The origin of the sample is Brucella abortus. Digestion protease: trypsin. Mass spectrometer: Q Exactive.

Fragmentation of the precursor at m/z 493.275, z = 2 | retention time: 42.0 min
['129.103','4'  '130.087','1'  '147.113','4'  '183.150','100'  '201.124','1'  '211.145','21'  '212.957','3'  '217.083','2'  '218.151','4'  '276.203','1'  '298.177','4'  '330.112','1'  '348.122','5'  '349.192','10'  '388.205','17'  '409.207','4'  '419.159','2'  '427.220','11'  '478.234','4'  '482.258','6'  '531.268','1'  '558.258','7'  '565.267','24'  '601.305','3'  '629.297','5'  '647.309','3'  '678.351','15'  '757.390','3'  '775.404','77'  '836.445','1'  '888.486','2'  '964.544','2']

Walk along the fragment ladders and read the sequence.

The 2+ precursor at m/z 493.275 corresponds to a neutral mass of 984.535 Da.

Series: y; read from: C-terminus; start: water plus a proton (19.018):
y1 147.113: +128.095 = K
y2 218.151: +71.038 = A
y3 349.192: +131.041 = M
y4 478.234: +129.042 = E
y5 565.267: +87.033 = S
y6 678.351: +113.084 = L/I
y7 775.404: +97.053 = P
y8 888.486: +113.082 = L/I
From the last y ion to the intact peptide (MH+): 97.06 = P

The matching sequence is PIPLSEMAK, which has a calculated mass of 984.531 Da. The mass differences alone cannot distinguish L from I.

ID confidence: 0.99
Peaks accounted for:
183.150 → a2
775.404 → y7
565.267 → y5
211.145 → b2
388.205 → y7²⁺
678.351 → y6
427.220 → int PLSE
349.192 → y3
558.258 → int PLSEM
348.122 → int SEM
629.297 → int PLSEMA
147.113 → y1
478.234 → y4
129.103 → y1-H2O
218.151 → y2
298.177 → int PLS
757.390 → y7-H2O
217.083 → int SE
888.486 → y8
419.159 → int SEMA
130.087 → y1-NH3
330.112 → int SEM-H2O
201.124 → y2-NH3